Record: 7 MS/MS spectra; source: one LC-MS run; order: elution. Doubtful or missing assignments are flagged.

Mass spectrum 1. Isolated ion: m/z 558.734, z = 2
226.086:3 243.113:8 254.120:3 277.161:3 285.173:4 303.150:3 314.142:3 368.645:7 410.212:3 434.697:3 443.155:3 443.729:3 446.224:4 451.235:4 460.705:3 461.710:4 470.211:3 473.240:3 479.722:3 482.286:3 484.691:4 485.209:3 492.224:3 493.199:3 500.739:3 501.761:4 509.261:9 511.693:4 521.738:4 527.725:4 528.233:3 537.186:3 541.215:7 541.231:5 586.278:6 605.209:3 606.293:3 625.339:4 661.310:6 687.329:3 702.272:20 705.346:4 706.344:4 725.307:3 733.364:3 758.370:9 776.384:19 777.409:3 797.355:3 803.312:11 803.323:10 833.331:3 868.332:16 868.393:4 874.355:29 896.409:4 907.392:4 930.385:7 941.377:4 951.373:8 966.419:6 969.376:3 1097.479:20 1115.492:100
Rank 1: NQATSATS[+79.9663]EK
P(correct): 90%
Not ruled out: NQATSAT[+79.9663]SEK, 5%
The peaks do not settle the modification site.
Molecular formula: C40H70N13O22P
Bonds covered: 4 of 9
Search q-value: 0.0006
Protein's organism: Homo sapiens
Fragment annotation (best match): {"y3": 443.155, "y6": 702.272, "y7": 803.323, "y8": 874.355, "b2": 243.113, "b3": 314.142, "y4-H3PO4": 446.224, "y7-H3PO4": 705.346, "y8-H3PO4": 776.384, "y9-NH3 2+": 493.199, "b2-NH3": 226.086, "b5-NH3": 485.209}

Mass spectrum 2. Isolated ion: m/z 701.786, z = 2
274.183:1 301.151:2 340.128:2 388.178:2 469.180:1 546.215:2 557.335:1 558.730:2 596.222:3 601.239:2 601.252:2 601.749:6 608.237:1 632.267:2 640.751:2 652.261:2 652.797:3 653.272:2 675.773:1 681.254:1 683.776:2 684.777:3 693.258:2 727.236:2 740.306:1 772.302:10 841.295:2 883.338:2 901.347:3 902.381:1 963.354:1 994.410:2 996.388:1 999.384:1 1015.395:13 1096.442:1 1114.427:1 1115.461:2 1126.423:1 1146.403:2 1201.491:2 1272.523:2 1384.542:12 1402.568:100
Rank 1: NSSVNEGSTY[+79.9663]HK
P(correct): 85%
Molecular formula: C54H84N17O25P
Bonds covered: 4 of 11
Protein's organism: Homo sapiens
Fragment annotation: {"y6": 772.302, "y7": 901.347, "y8": 1015.395, "y10": 1201.491, "y10 2+": 601.252, "b4": 388.178, "y7-H2O": 883.338, "y9-H2O": 1096.442, "parent-H3PO4 2+": 652.797, "parent": 1402.568}

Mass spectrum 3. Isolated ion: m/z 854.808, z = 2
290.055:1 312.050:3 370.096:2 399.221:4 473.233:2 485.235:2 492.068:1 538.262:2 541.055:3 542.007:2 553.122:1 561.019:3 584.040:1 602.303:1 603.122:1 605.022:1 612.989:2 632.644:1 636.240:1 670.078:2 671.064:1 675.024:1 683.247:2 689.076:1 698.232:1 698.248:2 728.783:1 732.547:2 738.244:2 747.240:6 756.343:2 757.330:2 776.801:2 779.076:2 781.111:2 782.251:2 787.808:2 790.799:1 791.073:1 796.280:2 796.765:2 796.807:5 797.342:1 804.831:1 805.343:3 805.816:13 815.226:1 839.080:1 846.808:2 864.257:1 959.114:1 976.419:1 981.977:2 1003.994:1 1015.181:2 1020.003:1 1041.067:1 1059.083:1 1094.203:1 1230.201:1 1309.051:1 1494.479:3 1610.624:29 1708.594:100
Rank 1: SKPS[+79.9663]SS[+79.9663]EEDEGPGDK
P(correct): 25%
Not ruled out: SKPSS[+79.9663]S[+79.9663]EEDEGPGDK, 20%; SKPS[+79.9663]S[+79.9663]SEEDEGPGDK, 10%
The peaks do not settle the modification site.
Fragment annotation (best match): {"y5": 473.233, "y13 2+": 747.240, "y13-H3PO4 2+": 698.248, "y13-H2O 2+": 738.244, "b6-H3PO4": 636.240, "parent-H3PO4 2+": 805.816, "parent": 1708.594}

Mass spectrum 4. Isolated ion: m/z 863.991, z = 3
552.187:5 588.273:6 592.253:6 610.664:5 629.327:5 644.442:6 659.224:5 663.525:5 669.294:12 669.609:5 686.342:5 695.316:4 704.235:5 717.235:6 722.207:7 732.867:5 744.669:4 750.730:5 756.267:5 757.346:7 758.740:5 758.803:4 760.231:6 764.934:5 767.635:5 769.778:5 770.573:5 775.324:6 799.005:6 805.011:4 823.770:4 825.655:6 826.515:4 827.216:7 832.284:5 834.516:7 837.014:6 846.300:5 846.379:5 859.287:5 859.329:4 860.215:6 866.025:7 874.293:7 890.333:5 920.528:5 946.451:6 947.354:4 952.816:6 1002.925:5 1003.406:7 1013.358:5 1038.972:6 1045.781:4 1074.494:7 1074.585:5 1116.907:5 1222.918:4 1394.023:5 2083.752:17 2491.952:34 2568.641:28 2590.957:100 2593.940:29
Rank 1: HT[+79.9663]PNTS[+79.9663]DNEGSDTEVC[+57.0215]GPNSPSK
P(correct): 15%
Not ruled out: HT[+79.9663]PNTSDNEGS[+79.9663]DTEVC[+57.0215]GPNSPSK, 10%; HT[+79.9663]PNT[+79.9663]SDNEGSDTEVC[+57.0215]GPNSPSK, 10%; HTPNTS[+79.9663]DNEGS[+79.9663]DTEVC[+57.0215]GPNSPSK, 5%
The peaks do not settle the modification site.
Fragment annotation (best match): {"y6": 629.327, "y7": 686.342, "y8": 846.379, "y10": 1074.494, "y11 2+": 588.273, "b13 2+": 758.740, "b16 2+": 952.816, "b12-H3PO4 2+": 659.224}

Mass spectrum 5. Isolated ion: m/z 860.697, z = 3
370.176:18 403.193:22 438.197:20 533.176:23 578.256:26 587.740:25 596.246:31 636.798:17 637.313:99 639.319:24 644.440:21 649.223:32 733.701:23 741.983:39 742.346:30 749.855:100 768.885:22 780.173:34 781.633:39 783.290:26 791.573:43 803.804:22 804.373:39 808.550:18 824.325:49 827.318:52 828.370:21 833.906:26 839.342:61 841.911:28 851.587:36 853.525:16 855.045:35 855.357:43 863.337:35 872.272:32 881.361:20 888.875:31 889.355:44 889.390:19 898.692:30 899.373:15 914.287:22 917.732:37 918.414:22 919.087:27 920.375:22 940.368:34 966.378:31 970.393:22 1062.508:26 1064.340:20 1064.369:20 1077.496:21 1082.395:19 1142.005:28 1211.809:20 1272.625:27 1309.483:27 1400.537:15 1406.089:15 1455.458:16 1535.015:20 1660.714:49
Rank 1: QENS[+79.9663]SNSSPAPEPNSAVPSDGTEAK
P(correct): 20%
Not ruled out: QENSS[+79.9663]NSSPAPEPNSAVPSDGTEAK, 15%; QENSSNSS[+79.9663]PAPEPNSAVPSDGTEAK, 15%; QENSSNS[+79.9663]SPAPEPNSAVPSDGTEAK, 5%
The peaks do not settle the modification site.
Fragment annotation (best match): {"y8": 804.373, "y13": 1272.625, "y13 2+": 636.798, "y15 2+": 749.855, "y17 2+": 833.906, "b8": 914.287, "b10": 1082.395, "b10-H2O": 1064.369}

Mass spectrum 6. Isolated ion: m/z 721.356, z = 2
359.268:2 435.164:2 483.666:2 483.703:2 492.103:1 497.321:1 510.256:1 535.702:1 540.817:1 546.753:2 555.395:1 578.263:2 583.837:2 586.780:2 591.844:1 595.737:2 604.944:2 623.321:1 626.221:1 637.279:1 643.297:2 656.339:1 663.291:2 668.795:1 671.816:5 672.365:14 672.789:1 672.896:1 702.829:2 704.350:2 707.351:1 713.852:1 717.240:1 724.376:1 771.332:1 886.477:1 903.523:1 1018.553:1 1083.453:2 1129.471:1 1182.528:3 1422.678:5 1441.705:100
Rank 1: RTNS[+79.9663]SSSSPVVLK
P(correct): 50%
Not ruled out: RT[+79.9663]NSSSSSPVVLK, 25%; RTNSSSSS[+79.9663]PVVLK, 10%
The peaks do not settle the modification site.
Protein's organism: Homo sapiens
Fragment annotation (best match): {"y3": 359.268, "y5": 555.395, "y9": 903.523, "b10": 1083.453, "b11": 1182.528, "b8-H2O 2+": 435.164, "parent-H3PO4 2+": 672.365}

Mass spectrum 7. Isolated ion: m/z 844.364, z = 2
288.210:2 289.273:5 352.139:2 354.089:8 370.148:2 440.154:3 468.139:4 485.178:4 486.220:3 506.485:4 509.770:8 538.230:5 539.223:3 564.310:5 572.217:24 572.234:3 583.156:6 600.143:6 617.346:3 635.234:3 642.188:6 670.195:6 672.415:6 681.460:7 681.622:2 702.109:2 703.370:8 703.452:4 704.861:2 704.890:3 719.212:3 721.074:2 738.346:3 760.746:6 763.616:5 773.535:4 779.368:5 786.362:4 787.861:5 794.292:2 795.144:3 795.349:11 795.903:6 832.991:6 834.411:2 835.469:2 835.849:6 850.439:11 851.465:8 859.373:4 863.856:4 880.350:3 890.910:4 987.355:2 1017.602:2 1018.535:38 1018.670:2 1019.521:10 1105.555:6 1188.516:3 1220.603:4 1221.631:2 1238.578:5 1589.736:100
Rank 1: NS[+79.9663]WDSPAFSNDVIR
P(correct): 90%
Molecular formula: C70H103N20O27P
Bonds covered: 5 of 13
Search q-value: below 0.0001
Protein's organism: Homo sapiens
Fragment annotation: {"y6": 703.370, "y7": 850.439, "y9": 1018.535, "y9 2+": 509.770, "y10": 1105.555, "y11": 1220.603, "b4": 583.156, "b5": 670.195, "y13-H3PO4 2+": 738.346, "b3-H3PO4": 370.148, "b4-H3PO4": 485.178, "b5-H3PO4": 572.217, "a5": 642.188, "parent-NH3 2+": 835.849}

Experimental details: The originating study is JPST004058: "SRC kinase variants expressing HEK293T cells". The sample was obtained from Homo sapiens. Recorded for this sample: strain: HEK293T; material: cell lysate; extract: TiO2 phosphopeptide enrichment. Protein cleavage by trypsin.